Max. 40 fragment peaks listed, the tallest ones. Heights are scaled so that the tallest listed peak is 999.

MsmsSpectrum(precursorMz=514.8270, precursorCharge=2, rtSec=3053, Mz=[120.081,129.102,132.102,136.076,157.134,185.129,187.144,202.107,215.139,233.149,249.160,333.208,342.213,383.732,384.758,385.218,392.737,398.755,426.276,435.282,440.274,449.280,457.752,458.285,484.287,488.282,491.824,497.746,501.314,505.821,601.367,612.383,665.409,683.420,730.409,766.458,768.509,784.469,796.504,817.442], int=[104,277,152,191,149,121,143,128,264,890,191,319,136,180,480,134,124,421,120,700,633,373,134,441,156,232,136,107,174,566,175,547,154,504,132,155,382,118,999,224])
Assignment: LRDVKALTL, confident, 99%
Modifications: none; Formula: C46H85N13O13; Cleavages seen: 7 of 8; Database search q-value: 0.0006; Precursor neutral mass: 1027.639 Da
Ions assigned: 132.10 (y1); 157.13 (int AL-28); 185.13 (int AL); 215.14 (y2-18); 233.15 (y2); 333.21 (b6-18^2); 342.21 (b6^2); 385.22 (b3); 398.76 (b7^2); 440.27 (b8-18^2); 449.28 (b8^2); 458.29 (y8^2); 484.29 (b4); 505.82 (parent-18^2); 612.38 (b5); 665.41 (b6-18); 683.42 (b6); 768.51 (a7); 796.50 (b7)

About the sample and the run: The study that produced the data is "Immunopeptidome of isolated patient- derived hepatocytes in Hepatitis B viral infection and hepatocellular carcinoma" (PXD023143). Sample: Homo sapiens. Sample details: extract: HLA-I bound peptides (immunoprecipitation). These are peptides measured without any protease digest. Run on Orbitrap Fusion Lumos, fragmented with HCD.